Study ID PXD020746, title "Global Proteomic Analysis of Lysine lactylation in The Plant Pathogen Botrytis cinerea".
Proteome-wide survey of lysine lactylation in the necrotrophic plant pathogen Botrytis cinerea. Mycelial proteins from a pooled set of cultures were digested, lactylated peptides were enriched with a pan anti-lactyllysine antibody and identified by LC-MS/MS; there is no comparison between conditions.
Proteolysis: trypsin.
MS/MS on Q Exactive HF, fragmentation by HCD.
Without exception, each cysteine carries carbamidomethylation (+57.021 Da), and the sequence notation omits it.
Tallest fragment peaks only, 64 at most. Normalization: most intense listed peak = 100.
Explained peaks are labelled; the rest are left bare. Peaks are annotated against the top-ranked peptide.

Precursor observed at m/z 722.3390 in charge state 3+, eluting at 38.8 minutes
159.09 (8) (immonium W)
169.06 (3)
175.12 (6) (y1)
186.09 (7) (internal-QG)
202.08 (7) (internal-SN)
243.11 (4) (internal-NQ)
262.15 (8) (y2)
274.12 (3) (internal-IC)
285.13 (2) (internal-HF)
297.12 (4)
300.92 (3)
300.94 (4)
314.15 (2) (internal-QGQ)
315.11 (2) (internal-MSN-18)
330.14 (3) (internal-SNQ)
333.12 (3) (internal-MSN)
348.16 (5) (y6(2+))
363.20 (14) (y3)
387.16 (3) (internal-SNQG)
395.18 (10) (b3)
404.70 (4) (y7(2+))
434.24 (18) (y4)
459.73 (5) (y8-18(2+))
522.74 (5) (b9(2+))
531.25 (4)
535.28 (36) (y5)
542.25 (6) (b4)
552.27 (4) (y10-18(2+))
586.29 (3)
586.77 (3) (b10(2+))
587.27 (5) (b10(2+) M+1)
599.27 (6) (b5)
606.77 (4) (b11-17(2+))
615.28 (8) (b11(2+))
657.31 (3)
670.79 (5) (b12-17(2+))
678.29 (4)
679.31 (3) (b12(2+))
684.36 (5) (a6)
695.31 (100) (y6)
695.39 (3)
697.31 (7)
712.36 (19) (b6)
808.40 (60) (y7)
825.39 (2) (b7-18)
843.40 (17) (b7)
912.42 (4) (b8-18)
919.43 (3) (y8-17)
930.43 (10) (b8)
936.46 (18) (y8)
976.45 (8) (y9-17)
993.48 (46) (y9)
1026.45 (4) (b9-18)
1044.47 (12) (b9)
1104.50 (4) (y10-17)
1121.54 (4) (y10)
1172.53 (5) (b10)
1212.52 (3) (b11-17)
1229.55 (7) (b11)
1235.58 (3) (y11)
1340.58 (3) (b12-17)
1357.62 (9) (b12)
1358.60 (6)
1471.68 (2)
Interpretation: WAHFGIMSNQGQICTATSR, 98%
Mods: only the fixed ones | Elemental formula: C92H141N29O28S2 | Error: +0.4 ppm | Share of listed intensity explained: 92% | Bonds covered: 16 of 18 | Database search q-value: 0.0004 | Order not shown by the fragments: W1-H3